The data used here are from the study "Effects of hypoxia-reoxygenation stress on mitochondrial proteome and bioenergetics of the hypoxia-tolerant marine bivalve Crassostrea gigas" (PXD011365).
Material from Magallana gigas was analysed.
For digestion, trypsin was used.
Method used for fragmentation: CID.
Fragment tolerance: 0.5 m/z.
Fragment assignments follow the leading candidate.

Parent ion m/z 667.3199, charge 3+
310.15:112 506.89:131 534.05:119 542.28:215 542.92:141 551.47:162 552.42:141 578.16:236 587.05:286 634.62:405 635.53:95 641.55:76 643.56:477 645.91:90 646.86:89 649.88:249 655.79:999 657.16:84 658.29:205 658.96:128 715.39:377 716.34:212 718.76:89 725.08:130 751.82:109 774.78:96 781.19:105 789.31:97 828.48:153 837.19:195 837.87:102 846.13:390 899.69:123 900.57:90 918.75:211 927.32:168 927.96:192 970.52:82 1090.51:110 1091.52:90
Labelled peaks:
310.15 → y2
506.89 → b9-H2O^2+
542.28 → b10-H2O^2+
551.47 → b10^2+
587.05 → y10^2+ or b11^2+
634.62 → b12-H2O^2+
643.56 → b12^2+
715.39 → y5
716.34 → y5 M+1
725.08 → b13^2+
789.31 → b14^2+
828.48 → y6 or b7
837.19 → b15-H2O^2+
846.13 → b15^2+
899.69 → y7
900.57 → y7 M+1
970.52 → y8
Candidate: QHADDFNTTAALYELYK
Estimated confidence: high
Alternative assignments: none
Elemental formula: C90H130N22O30
Error: +2.8 ppm
Backbone bonds with an ion: 6 of 16
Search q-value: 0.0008
Precursor neutral mass: 1998.938 Da
Residues the ladder does not order: Q1-T9, A11-L12, Y16-K17